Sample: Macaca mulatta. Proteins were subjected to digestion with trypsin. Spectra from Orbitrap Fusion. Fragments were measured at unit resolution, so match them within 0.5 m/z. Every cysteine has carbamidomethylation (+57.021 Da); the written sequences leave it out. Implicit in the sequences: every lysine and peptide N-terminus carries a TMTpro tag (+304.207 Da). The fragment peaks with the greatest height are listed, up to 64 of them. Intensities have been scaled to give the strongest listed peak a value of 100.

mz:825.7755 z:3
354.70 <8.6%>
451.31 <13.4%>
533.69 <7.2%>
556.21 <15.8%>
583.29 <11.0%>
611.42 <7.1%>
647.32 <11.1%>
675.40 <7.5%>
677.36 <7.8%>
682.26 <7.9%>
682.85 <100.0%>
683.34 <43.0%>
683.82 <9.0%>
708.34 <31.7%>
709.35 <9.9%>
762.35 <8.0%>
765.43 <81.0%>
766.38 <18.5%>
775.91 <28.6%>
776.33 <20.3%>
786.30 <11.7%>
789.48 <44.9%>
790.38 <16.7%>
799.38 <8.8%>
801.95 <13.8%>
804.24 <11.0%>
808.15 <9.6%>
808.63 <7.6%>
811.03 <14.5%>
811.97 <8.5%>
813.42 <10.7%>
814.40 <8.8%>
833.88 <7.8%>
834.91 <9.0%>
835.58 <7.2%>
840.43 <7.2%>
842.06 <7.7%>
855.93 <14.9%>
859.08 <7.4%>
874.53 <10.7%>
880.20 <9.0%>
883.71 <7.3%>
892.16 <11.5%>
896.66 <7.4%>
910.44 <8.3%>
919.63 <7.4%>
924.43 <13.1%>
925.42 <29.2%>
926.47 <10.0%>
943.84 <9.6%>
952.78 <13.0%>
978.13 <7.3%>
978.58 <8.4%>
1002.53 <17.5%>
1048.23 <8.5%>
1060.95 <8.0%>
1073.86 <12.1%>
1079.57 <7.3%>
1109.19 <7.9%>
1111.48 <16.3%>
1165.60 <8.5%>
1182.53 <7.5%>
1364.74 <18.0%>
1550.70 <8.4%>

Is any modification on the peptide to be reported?
No, there is none to report.

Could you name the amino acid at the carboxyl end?
Lysine, written K.

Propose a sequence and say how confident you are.
GLTVIDVYQAWCGPCK
Certainty: high

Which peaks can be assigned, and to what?
y3^2 at 354.70; y1 at 451.31; y6^2 at 556.21; b8^2 at 583.29; y2 at 611.42; b4 at 675.40; b10^2 at 682.85; y3 at 708.34; y3 isotope at 709.35; y4 at 765.43; y4 isotope at 766.38; b11^2 at 775.91; y11-18^2 at 835.58; b12^2 at 855.93; y5 at 925.42; y5 isotope at 926.47; b7 at 1002.53; y6 at 1111.48; b8 at 1165.60; y7 at 1182.53; b10 at 1364.74; b11 at 1550.70

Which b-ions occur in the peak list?
b4, b7, b8, b10, b11 and b12.